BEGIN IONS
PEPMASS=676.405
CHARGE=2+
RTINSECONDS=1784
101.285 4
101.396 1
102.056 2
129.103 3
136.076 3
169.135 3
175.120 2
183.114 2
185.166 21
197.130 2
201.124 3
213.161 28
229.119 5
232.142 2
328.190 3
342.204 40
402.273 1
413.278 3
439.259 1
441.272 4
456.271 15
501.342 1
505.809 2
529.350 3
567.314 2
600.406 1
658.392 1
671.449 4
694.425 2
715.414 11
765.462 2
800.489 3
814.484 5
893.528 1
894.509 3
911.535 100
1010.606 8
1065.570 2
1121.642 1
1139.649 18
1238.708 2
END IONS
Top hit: IVEVPVGEALIGR
Confidence: very high, 99%
PTMs: none | Calculated monoisotopic mass: 1350.7871 Da | Intensity explained: 90% | Backbone bonds with an ion: 10 of 12 | Source protein: ATP synthase subunit alpha (atpA, A0A8S0W1Q7) | Species: Acididesulfobacillus acetoxydans | Neutral mass: 1350.795 Da
Annotation:
* 102.056 = immonium E
* 169.135 = int VP-28
* 175.120 = y1
* 185.166 = a2
* 197.130 = int VP
* 201.124 = int VE-28
* 213.161 = b2
* 229.119 = int VE
* 232.142 = y2
* 328.190 = int VEV
* 342.204 = b3
* 413.278 = a4
* 441.272 = b4
* 456.271 = y9(2+)
* 505.809 = y10(2+)
* 529.350 = y5
* 567.314 = int PVGEAL
* 658.392 = y6
* 715.414 = y7
* 814.484 = y8
* 893.528 = y9-18
* 911.535 = y9
* 1010.606 = y10
* 1121.642 = y11-18
* 1139.649 = y11
* 1238.708 = y12
Probably co-isolated: KPLLGNAAEGNYEAVVALAK/3 at m/z 676.71, with y4 402.273, y5 501.342, y7 671.449, b7 694.425, b8 765.462, y8 800.489, b9 894.509, b11 1065.570

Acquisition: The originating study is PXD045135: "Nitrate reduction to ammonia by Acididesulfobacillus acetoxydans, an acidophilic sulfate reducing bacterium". In terms of species, the sample is from Acididesulfobacillus acetoxydans. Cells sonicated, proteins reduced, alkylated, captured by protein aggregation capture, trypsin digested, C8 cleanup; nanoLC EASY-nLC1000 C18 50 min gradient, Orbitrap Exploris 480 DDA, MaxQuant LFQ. Sample conditions: strain: DSM 29876; material: cells; medium: anoxic basal medium with glycerol and yeast extract; time: mid-exponential phase; treatment: nitrate as electron acceptor (20 mM nitrate). Digestion enzyme: trypsin. Spectra from Orbitrap Exploris 480, fragmentation method HCD.